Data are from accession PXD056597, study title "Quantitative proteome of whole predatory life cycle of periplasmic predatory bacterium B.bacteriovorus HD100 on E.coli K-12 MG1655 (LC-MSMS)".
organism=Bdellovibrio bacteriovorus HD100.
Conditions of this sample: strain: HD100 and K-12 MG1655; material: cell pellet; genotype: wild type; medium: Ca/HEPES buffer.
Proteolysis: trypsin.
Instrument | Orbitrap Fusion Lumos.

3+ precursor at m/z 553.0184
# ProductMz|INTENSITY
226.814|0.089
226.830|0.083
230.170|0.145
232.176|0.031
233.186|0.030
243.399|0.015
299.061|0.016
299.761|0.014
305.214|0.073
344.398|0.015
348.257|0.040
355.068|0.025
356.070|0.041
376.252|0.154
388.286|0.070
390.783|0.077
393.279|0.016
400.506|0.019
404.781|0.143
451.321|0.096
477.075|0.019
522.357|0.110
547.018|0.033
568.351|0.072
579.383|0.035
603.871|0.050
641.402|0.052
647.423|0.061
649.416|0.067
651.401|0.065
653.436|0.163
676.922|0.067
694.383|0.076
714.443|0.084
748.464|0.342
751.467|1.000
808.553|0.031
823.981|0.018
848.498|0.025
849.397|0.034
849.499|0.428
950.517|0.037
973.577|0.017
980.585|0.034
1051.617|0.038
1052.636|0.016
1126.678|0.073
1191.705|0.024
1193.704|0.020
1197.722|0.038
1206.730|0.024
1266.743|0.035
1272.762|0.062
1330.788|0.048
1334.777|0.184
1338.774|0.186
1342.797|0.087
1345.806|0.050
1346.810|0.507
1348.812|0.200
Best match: [TMTpro]-AK[TMTpro]TPEAK[TMTpro]
Est. probability: 0.99
Mods: a TMTpro tag on the N-terminus, a TMTpro tag on K2 and a TMTpro tag on K7
Calculated mass: 1656.0392 Da
Protein's organism: Bdellovibrio bacteriovorus
Observed mass: 1656.033 Da
Annotated peaks: {"305.214": "whole tag", "348.257": "a1", "376.252": "b1", "404.781": "b2^2", "451.321": "y1", "522.357": "y2", "547.018": "p-18^3", "568.351": "b5^2", "603.871": "b6^2", "641.402": "y6^2", "651.401": "y3", "808.553": "b2", "849.499": "y5", "1206.730": "b6"}